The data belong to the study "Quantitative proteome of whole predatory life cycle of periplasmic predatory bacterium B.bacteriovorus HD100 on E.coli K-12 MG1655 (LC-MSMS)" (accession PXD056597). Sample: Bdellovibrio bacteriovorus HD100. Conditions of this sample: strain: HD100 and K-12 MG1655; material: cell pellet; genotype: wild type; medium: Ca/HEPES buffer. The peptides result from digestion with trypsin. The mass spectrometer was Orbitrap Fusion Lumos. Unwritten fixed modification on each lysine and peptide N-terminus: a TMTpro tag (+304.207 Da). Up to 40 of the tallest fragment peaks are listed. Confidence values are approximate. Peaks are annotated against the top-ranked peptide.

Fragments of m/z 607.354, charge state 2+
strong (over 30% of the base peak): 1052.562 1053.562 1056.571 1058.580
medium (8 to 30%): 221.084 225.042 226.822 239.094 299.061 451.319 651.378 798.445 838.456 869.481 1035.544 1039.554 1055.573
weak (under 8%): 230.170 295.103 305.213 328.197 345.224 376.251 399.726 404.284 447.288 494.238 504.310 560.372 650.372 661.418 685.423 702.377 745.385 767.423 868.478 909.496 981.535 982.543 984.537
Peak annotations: 345.22 -> y3+, 767.42 -> y7+, 838.46 -> y8+, 376.25 -> b1+, 447.29 -> b2+, 504.31 -> b3+, 651.38 -> b4+, 798.45 -> b5+, 869.48 -> b6+, 328.20 -> y3-NH3+, 305.21 -> intact tag
Peptide: AAGFFALGR (confidence 0.90)
Mods: only the fixed ones
Calculated mass: 1212.6940 Da
Matched intensity: 15%
Taxon: Bdellovibrio bacteriovorus
Precursor neutral mass: 1212.693 Da